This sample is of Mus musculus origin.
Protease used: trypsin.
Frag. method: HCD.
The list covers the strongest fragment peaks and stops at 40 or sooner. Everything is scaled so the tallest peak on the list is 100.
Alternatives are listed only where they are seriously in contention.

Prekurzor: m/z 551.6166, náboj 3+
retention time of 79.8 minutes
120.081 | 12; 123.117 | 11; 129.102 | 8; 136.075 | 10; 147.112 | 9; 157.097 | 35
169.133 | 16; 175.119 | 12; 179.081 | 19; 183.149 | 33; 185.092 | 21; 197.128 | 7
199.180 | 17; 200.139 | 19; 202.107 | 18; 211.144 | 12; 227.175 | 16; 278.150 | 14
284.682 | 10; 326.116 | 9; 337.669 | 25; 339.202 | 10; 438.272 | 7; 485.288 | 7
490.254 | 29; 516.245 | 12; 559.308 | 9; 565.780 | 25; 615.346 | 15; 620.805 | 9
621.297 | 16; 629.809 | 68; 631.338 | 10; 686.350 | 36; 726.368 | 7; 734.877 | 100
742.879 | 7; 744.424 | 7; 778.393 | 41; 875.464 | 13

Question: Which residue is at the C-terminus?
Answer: Arginine, R.

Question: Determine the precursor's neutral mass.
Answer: Evaluating 3 × (m/z − 1.00728) gives 1651.828 Da.

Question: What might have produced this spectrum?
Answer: {"PSPIQVIEDDRNNR": "secure"}

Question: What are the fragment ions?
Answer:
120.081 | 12 ?; 123.117 | 11 ?; 129.102 | 8 ?; 136.075 | 10 ?; 147.112 | 9 ?; 157.097 | 35 a2
169.133 | 16 ?; 175.119 | 12 y1; 179.081 | 19 ?; 183.149 | 33 int PI-CO; 185.092 | 21 b2; 197.128 | 7 ?
199.180 | 17 ?; 200.139 | 19 ?; 202.107 | 18 y3(2+); 211.144 | 12 int PI; 227.175 | 16 ?; 278.150 | 14 ?
284.682 | 10 ?; 326.116 | 9 ?; 337.669 | 25 y5(2+); 339.202 | 10 int PIQ; 438.272 | 7 int PIQV; 485.288 | 7 ?
490.254 | 29 y12(3+); 516.245 | 12 y8(2+); 559.308 | 9 y4; 565.780 | 25 y9(2+); 615.346 | 15 ?; 620.805 | 9 y10-H2O(2+)
621.297 | 16 y10-NH3(2+); 629.809 | 68 y10(2+); 631.338 | 10 ?; 686.350 | 36 y11(2+); 726.368 | 7 y12-NH3(2+); 734.877 | 100 y12(2+)
742.879 | 7 ?; 744.424 | 7 ?; 778.393 | 41 y13(2+); 875.464 | 13 ?